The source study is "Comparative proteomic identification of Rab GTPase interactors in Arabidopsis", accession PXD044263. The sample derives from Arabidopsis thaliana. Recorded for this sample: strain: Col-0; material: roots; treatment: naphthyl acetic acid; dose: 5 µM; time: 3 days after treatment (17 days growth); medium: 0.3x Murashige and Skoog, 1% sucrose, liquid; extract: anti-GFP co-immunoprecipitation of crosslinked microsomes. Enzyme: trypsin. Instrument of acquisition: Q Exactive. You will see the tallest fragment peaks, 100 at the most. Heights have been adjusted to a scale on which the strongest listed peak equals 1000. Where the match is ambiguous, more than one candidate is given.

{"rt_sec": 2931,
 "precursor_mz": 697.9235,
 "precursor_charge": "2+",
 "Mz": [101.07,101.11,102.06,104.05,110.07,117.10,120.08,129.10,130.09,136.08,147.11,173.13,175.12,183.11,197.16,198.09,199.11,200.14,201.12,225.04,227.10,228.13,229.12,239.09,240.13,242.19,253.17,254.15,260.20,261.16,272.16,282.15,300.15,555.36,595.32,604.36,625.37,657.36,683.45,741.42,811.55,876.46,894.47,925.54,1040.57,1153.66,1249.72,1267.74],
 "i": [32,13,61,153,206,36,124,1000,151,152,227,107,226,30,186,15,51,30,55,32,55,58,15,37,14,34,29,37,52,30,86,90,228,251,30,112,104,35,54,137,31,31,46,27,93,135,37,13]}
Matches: {"KIIDAIHSGSLLK": 0.99}
Modifications: none; Share of listed intensity explained: 51%; Backbone bonds with an ion: 7 of 12; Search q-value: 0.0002; Measured neutral mass: 1393.832 Da
Explained peaks: 101.11 [a1+]; 110.07 [immonium H]; 129.10 [y1-H2O+]; 130.09 [y1-NH3+]; 147.11 [y1+]; 242.19 [b2+]; 260.20 [y2+]; 300.15 [internal IDA]; 604.36 [y6+]; 741.42 [y7+]; 925.54 [y9+]; 1040.57 [y10+]; 1153.66 [y11+]; 1249.72 [y12-NH3+]